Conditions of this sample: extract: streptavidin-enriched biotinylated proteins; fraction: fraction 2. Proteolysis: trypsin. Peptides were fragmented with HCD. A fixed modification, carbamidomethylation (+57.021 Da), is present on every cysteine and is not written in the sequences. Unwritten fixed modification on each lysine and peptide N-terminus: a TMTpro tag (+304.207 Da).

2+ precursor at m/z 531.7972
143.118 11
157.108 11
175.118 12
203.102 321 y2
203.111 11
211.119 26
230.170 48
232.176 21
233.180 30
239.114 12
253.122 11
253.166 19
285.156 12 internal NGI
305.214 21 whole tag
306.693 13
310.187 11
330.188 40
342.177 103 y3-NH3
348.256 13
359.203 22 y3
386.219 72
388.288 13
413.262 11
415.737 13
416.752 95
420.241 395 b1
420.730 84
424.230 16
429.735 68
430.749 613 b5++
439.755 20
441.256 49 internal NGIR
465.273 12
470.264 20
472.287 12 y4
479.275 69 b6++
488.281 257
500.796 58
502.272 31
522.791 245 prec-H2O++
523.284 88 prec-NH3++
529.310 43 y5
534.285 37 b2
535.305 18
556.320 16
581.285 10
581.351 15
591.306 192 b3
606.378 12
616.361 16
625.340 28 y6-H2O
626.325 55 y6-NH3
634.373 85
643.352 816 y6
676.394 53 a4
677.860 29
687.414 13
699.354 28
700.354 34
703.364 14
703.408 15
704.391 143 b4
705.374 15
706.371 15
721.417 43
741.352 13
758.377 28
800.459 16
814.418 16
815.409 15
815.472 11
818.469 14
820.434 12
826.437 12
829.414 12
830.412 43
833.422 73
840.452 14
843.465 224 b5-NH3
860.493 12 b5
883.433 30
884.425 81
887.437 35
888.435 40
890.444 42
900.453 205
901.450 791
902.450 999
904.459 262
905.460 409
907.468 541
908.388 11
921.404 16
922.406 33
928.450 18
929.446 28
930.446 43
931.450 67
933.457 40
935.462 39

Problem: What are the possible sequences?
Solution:
- DNGIRPS, firm, 99%